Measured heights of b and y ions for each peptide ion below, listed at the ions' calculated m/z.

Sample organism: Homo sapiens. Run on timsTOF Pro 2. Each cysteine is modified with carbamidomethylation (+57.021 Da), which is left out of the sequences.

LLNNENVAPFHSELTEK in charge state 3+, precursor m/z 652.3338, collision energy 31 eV
377.2031	37	y3
422.2140	100	y7^2+
544.2745	45	y9^2+
686.3488	81	y12^2+
706.3618	76	y6
750.8701	73	y13^2+
864.9130	72	y15^2+
1087.5419	16	y9
1158.5790	55	y10

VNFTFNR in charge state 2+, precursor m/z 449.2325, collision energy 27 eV
289.1619	56	y2
361.1870	28	b3
436.2303	96	y3
537.2780	100	y4
684.3464	61	y5
798.3893	81	y6

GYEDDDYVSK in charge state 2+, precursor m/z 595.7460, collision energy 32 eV
234.1448	36	y2
333.2133	44	y3
350.1347	35	b3
496.2766	58	y4
580.1885	62	b5
611.3035	71	y5
726.3304	60	y6
841.3574	69	y7
970.4000	100	y8

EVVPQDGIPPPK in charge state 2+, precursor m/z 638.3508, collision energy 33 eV
229.1183	20	b2
244.1656	12	y2
328.1867	44	b3
341.2183	43	y3
425.2395	19	b4
438.2711	100	y4
551.3552	17	y5
608.3766	6	y6
723.4036	5	y7
838.4305	26	b8
851.4622	20	y8
935.4833	12	b9
948.5149	11	y9
1047.5834	5	y10